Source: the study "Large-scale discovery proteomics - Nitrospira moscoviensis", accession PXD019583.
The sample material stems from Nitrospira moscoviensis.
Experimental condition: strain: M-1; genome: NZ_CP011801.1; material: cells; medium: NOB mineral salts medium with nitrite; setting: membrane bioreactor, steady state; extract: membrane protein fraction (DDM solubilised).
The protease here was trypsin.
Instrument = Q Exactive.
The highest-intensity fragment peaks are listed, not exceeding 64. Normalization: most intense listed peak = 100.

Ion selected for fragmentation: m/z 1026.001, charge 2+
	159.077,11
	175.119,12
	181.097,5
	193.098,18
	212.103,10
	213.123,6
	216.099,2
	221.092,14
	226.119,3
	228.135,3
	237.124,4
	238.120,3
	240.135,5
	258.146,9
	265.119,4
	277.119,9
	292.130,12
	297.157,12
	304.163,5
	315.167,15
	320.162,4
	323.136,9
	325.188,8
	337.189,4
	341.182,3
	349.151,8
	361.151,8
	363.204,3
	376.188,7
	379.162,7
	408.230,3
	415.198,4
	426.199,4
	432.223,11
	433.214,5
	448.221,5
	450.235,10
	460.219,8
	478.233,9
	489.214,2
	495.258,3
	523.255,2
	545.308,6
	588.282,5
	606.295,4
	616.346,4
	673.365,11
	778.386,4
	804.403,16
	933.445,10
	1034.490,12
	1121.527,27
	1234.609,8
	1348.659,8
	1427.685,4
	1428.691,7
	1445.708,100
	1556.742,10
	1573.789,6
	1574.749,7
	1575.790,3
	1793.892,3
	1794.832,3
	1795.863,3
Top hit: SAVGYQPNLSTEMGALQER, very high, 99%
Modifications: none
Calculated mass: 2049.9790 Da
Bonds covered: 17 of 18
Protein match: ATP synthase subunit beta (atpD, A0A0K2G7Z8)
Location: 280-298
Cleavage: one end was not made by the enzyme
Residues whose order the peaks leave open: S1-A2
Fragment assignments:
mz,ion
175.12,y1
304.16,y2
432.22,y3
545.31,y4
616.35,y5
673.37,y6
804.40,y7
933.45,y8
1034.49,y9
1121.53,y10
1234.61,y11
1348.66,y12
1445.71,y13
1573.79,y14
159.08,b2
258.15,b3
315.17,b4
478.23,b5
606.30,b6
415.20,y3-NH3
1427.69,y13-H2O
1428.69,y13-NH3
1556.74,y14-NH3
778.39,y14-H2O^2
240.14,b3-H2O
297.16,b4-H2O
460.22,b5-H2O
588.28,b6-H2O
450.24,a5
193.10,internal GY-CO
212.10,internal PN
221.09,internal GY
226.12,internal QP
228.14,internal NL
292.13,internal YQ
320.16,internal VGY
325.19,internal PNL
349.15,internal GYQ
448.22,internal VGYQ